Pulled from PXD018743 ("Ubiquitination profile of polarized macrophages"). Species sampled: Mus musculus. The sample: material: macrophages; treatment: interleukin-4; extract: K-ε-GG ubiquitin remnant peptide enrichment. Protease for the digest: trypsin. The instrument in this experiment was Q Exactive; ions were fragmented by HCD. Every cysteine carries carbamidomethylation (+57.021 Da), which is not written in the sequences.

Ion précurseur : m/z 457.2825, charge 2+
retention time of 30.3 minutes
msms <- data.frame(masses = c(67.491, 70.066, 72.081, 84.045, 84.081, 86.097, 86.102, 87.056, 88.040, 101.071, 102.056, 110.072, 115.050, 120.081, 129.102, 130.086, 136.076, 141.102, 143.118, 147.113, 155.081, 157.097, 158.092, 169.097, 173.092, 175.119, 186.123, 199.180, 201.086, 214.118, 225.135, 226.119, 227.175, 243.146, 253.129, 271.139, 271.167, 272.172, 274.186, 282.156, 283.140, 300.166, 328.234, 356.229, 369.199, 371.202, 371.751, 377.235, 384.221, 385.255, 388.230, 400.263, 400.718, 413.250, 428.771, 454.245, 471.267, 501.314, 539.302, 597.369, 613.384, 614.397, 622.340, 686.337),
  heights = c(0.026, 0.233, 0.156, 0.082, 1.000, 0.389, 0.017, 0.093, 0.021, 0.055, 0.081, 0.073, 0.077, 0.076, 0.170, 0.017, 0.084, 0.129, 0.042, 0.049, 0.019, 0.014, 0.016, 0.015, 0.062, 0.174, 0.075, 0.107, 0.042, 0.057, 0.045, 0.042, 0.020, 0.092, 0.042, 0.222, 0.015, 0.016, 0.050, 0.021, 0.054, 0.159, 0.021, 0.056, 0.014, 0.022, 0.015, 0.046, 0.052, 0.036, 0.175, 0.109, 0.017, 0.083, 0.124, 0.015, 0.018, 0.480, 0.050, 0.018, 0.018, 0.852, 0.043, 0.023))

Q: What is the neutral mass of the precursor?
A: (m/z − 1.00728) × 2 = 912.550 Da.

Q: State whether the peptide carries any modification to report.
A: Yes, record a diglycine remnant of ubiquitin on K2.

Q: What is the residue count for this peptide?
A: Its length is 7 residues.

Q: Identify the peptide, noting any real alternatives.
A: GK(gg)ILNVR
Conf.: very high

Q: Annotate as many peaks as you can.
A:
m/z 614.40: y5
m/z 501.31: y4
m/z 86.10: imm. L/I
m/z 388.23: y3
m/z 175.12: y1
m/z 300.17: b2
m/z 72.08: imm. V
m/z 428.77: y6^2
m/z 199.18: int IL-CO
m/z 87.06: imm. N
m/z 413.25: b3
m/z 186.12: int NV-CO
m/z 214.12: int NV
m/z 356.23: int K(gg)I
m/z 283.14: b2-NH3
m/z 274.19: y2
m/z 385.26: a3
m/z 371.20: y3-NH3
m/z 328.23: int K(gg)I-CO
m/z 282.16: b2-H2O
m/z 227.18: int IL
m/z 597.37: y5-NH3
m/z 158.09: y1-NH3
m/z 272.17: a2

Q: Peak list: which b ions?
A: b2 and b3.

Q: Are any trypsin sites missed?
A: Count: 0.

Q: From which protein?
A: DNA topoisomerase 2-alpha (Top2a, Q01320), residues 487 to 493; number of other genes with the same peptide: 1.

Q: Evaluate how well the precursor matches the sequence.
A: The mass error is -0.1 ppm, as the calculated m/z is 457.2825.